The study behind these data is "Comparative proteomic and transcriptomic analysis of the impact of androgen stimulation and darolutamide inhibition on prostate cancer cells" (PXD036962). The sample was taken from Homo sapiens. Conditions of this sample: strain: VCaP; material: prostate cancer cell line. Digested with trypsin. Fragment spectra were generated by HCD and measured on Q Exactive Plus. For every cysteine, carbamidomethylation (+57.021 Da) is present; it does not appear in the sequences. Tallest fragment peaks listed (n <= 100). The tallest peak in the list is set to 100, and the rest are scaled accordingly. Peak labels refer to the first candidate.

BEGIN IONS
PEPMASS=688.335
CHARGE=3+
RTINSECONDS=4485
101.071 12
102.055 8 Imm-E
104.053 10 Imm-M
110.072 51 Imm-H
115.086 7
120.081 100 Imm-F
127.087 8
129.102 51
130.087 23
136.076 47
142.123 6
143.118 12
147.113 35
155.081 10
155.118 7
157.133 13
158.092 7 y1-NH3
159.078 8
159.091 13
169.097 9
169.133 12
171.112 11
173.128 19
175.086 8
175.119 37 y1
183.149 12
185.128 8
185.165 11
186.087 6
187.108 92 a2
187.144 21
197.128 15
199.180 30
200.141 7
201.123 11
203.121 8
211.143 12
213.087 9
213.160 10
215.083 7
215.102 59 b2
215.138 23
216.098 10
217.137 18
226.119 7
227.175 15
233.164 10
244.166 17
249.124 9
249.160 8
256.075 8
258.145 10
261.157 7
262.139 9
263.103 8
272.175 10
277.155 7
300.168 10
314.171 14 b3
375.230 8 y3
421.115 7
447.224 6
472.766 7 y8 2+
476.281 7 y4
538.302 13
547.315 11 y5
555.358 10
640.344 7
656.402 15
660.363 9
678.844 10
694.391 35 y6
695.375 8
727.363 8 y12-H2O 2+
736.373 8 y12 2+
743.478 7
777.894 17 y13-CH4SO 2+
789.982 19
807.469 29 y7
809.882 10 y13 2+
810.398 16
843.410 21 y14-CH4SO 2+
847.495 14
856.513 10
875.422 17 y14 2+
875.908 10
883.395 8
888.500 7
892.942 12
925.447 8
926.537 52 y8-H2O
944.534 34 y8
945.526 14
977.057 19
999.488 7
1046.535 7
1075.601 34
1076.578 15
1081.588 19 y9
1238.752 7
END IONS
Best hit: DVVMM(ox)ENFHHIFATLSR, 85%; or DVVM(ox)MENFHHIFATLSR, 15%
The doubt is over which residue is modified.
Chemical formula: C91H139N25O26S2 | Calculated mass: 2061.9765 Da | Explained intensity: 41% | Bond coverage: 12 of 16 | Species: Homo sapiens